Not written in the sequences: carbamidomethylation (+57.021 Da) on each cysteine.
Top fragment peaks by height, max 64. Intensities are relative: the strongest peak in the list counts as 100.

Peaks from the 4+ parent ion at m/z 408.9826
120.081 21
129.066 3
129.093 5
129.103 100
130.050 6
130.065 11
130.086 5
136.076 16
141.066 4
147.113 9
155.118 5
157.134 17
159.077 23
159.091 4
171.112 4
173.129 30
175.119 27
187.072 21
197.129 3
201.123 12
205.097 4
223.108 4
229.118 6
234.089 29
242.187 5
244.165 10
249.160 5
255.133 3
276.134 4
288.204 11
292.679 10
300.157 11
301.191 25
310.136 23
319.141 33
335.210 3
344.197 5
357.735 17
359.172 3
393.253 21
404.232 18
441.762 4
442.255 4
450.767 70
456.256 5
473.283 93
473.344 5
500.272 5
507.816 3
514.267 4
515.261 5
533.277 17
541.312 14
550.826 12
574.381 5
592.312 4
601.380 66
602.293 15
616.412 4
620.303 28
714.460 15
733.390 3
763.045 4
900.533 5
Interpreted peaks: {"175.12": "y1", "288.20": "y2", "473.28": "y4", "601.38": "y5", "301.19": "y5^2", "714.46": "y6", "357.74": "y6^2", "393.25": "y7^2", "900.53": "y8", "450.77": "y8^2", "550.83": "y10^2", "404.23": "b4", "533.28": "b5", "620.30": "b6", "733.39": "b7", "456.26": "y4-NH3", "292.68": "y5-NH3^2", "441.76": "y8-H2O^2", "442.26": "y8-NH3^2", "515.26": "b5-H2O", "602.29": "b6-H2O", "592.31": "a6", "129.07": "internal-GA", "159.08": "internal-DA-CO", "173.13": "internal-SL-CO", "187.07": "internal-DA", "201.12": "internal-SL", "205.10": "internal-FG", "229.12": "internal-LD", "242.19": "internal-LK", "276.13": "internal-FGA", "300.16": "internal-LDA", "120.08": "imm. F"}
Call: KFGAESLDALKGQIR
Certainty: 99%
Could also be: nothing close
Chemical formula: C72H121N21O22 | Monoisotopic mass: 1631.8995 Da | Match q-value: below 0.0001 | From protein: Trigger factor (tig, A1B0F4) | Residues: 260-274 | Organism: Paracoccus denitrificans | Measured neutral mass: 1631.901 Da | Order not fixed by the main ion series: K1-A4, G12-Q13

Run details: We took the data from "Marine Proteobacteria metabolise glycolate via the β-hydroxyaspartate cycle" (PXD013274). The sample was obtained from Paracoccus denitrificans PD1222. Experimental condition: strain: PD1222; material: cells; time: mid-exponential phase; extract: SDS lysate, tryptic peptides (SP3). Digestion of the proteins employed trypsin. For these measurements the instrument was Q Exactive.